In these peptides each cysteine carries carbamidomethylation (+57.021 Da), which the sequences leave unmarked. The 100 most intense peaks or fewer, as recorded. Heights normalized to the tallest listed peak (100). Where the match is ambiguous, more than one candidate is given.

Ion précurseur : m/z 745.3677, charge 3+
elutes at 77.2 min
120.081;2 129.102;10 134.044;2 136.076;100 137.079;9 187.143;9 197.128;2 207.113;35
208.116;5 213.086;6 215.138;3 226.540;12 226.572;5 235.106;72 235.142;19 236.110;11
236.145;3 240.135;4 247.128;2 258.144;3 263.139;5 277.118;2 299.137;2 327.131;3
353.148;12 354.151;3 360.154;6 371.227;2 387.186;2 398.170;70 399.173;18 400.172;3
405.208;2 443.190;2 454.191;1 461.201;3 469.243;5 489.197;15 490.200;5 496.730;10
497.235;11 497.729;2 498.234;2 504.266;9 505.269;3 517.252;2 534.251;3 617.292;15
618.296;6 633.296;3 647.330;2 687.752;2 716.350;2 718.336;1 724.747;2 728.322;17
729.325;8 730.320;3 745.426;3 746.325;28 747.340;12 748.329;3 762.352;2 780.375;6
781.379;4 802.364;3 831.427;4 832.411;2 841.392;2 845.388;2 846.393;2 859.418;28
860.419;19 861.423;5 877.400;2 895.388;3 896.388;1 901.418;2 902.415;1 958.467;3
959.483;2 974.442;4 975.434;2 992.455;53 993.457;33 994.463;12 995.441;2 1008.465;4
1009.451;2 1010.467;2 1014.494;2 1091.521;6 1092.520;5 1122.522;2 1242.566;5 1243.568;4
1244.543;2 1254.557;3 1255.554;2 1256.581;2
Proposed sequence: TLEDVKQNYELVYEFSEK (prob. 0.90)
Mods: none; Elemental formula: C101H152N22O35; Theoretical neutral mass: 2233.0790 Da; Share of listed intensity explained: 18%; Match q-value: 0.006; Organism: Fervidobacterium pennivorans; Measured neutral mass: 2233.081 Da
Annotation:
- y6, 802.364
- y7, 901.418
- y8, 1014.494
- b2, 215.138
- b9, 1091.521
- y1-H2O, 129.102
- y2-H2O, 258.144
- b2-H2O, 197.128
- a2, 187.143
- imm. F, 120.081
- imm. Y, 136.076
- imm. Y+i, 137.079
- y7+i, 902.415
- b9+i, 1092.520

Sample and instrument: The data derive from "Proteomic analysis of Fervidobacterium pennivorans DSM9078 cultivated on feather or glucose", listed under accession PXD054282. The specimen is from Fervidobacterium pennivorans DSM 9078. Sample details: strain: DSM 9078; genome: CP003260. Digestion of the proteins employed trypsin. Spectrometer: Orbitrap Exploris 480.